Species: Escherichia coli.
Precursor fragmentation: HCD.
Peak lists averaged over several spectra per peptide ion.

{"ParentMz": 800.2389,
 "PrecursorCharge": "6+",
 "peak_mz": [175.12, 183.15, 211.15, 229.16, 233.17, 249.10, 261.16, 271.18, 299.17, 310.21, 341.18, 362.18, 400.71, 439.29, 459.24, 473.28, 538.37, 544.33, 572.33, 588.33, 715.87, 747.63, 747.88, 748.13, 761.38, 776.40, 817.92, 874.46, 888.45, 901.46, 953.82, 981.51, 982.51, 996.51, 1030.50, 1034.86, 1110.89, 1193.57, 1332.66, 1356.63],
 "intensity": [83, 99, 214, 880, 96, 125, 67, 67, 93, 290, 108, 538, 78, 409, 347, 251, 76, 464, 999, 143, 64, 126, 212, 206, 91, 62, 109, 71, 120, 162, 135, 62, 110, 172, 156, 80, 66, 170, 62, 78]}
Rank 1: FIVNHSAVEALRDHLNTLGGEHHDPVQLLNIYYETPDNWLR [fairly confident]
Formula: C216H323N61O64 | Explained intensity: 20% | Protein match: Inorganic triphosphatase (ygiF, P30871) | Location: 9-49 | Order not fixed by the main ion series: F1-I2, V3-D24, P25-V26, L28-I31, P36-D37, N38-L40
Marked peaks:
175.12,y1
233.17,a2
261.16,b2
271.18,y2-NH3
400.71,y6^2
588.33,y4
888.45,b24^3
901.46,y7
953.82,b26^3
996.51,b27^3
1030.50,y8
1193.57,y9
1356.63,y10